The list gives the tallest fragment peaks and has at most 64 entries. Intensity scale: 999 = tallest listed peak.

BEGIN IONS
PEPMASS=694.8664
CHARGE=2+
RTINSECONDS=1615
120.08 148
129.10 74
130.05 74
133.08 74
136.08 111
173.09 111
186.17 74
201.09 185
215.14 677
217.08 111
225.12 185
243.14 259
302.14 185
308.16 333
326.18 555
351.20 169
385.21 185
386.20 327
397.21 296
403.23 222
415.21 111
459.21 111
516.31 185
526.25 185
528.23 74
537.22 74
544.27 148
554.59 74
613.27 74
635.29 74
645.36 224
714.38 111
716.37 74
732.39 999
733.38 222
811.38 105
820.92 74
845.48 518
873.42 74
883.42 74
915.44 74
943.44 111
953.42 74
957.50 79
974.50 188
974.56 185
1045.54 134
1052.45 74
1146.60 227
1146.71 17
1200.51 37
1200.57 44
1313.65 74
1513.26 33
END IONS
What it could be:
* ELTAEISELQQK (confidence 99%)
Modified residues: none | Calculated monoisotopic mass: 1387.7195 Da | Explained intensity: 67% | Protein match: GRIP and coiled-coil domain-containing protein 2 isoform X1 (LOC101500218, A0A1S2Y0G5) | Location: 356-367 | Organism: Cicer arietinum | Residues whose order the peaks leave open: E1-L2, Q10-K12
Annotated peaks: y3 = 403.23, y4 = 516.31, y5 = 645.36, y6 = 732.39, y7 = 845.48, y8 = 974.50, y9 = 1045.54, y10 = 1146.60, b2 = 243.14, b4 = 415.21, b5 = 544.27, b8 = 873.42, y3-NH3 = 386.20, y6-H2O = 714.38, y8-NH3 = 957.50, b2-H2O = 225.12, b3-H2O = 326.18, b4-H2O = 397.21, b5-H2O = 526.25, a2 = 215.14, AE internal = 201.09, SE internal = 217.08, TAE internal = 302.14

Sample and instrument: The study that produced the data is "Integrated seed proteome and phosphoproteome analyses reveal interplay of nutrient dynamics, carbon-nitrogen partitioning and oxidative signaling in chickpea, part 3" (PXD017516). Derived from Cicer arietinum. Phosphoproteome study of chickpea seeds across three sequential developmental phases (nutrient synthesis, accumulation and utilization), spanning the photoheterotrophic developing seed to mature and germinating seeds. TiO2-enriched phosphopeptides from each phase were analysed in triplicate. Sample details: material: seed; extract: TiO2 phosphopeptide enrichment. Digestion protease: trypsin. Instrument used: TripleTOF 6600.